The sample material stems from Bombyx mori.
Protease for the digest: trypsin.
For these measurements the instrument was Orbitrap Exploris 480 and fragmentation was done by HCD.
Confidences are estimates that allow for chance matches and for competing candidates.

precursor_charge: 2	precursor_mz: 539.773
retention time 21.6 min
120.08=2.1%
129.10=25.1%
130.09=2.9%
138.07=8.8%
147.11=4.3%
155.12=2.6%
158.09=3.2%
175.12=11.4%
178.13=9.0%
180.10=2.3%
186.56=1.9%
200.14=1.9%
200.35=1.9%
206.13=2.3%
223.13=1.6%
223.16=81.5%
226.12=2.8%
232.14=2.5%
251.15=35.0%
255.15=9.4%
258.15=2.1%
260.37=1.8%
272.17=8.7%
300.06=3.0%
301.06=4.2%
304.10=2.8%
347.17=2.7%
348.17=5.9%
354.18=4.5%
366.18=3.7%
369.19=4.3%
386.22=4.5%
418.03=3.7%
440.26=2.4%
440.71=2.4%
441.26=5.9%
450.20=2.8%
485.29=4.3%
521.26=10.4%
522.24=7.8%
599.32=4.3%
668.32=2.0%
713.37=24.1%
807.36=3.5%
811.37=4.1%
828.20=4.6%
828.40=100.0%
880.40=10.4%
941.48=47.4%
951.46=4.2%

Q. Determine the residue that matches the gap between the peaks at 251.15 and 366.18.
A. Gap: 115.03 | Match: aspartate (D) | Residue mass: 115.03

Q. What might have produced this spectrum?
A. HIDNNVNPR
Est. probability: 0.99

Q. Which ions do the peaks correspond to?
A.
  158.09 y1-NH3
  175.12 y1
  223.16 a2
  251.15 b2
  255.15 y2-NH3
  272.17 y2
  347.17 b6++
  348.17 b3-H2O
  366.18 b3
  369.19 y3-NH3
  386.22 y3
  485.29 y4
  599.32 y5
  713.37 y6
  811.37 y7-NH3
  828.40 y7
  941.48 y8

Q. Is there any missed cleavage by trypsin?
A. Count: 0.

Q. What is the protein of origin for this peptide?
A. Extended synaptotagmin-2 (A0A8R2R4A1), residues 342 to 350 (shared; other genes: 2).